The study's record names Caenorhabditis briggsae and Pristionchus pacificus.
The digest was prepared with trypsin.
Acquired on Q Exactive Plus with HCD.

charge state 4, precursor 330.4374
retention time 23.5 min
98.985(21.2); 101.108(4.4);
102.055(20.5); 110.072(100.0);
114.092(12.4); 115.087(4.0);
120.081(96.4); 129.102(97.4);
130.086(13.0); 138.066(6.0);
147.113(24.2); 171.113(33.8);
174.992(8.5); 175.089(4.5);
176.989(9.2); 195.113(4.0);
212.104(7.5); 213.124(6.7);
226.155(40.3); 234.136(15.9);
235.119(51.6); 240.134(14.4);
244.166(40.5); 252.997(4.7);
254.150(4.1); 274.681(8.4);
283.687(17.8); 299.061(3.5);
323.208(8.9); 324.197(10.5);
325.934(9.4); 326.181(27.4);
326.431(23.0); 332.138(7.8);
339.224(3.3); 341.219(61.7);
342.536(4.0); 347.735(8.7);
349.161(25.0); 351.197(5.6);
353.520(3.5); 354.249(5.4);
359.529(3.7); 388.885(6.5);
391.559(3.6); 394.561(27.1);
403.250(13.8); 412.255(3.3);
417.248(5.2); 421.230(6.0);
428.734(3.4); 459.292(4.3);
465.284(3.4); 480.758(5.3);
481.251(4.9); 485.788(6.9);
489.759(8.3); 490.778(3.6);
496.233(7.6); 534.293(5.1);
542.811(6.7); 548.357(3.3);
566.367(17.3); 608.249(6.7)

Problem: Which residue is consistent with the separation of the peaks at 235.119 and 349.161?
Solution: The residue mass of asparagine (N) is 114.043, which matches the gap of 114.042.

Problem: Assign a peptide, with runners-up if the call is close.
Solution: HPNFEKPKPPK - 99%

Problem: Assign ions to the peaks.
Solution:
101.108  imm K
102.055  imm E
110.072  imm H
120.081  imm F
129.102  y1-H2O
130.086  y1-NH3
147.113  y1
171.113  y3++
195.113  internal-PP
212.104  internal-PN
226.155  y2-H2O
235.119  b2
244.166  y2
283.687  y5++
323.208  y3-H2O
324.197  y8+++
325.934  prec-H2O++++
326.181  prec-NH3++++
326.431  prec-NH3++++ M+1
332.138  b3-NH3
339.224  y6-NH3++
341.219  y3
347.735  y6++
349.161  b3
354.249  internal-KPK
394.561  y10+++
403.250  y7-H2O++
412.255  y7++
480.758  b8-H2O++
481.251  b8-NH3++
485.788  y8++
489.759  b8++
496.233  b4
534.293  y9-NH3++
542.811  y9++
566.367  y5
608.249  b5-NH3

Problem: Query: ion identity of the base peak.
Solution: Peak at m/z 110.072, assigned imm H: the immonium ion of histidine.

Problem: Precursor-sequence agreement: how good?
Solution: Calculation gives m/z 330.4371, hence an error of +0.9 ppm.

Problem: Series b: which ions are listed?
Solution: b2, b3, b4 and b8.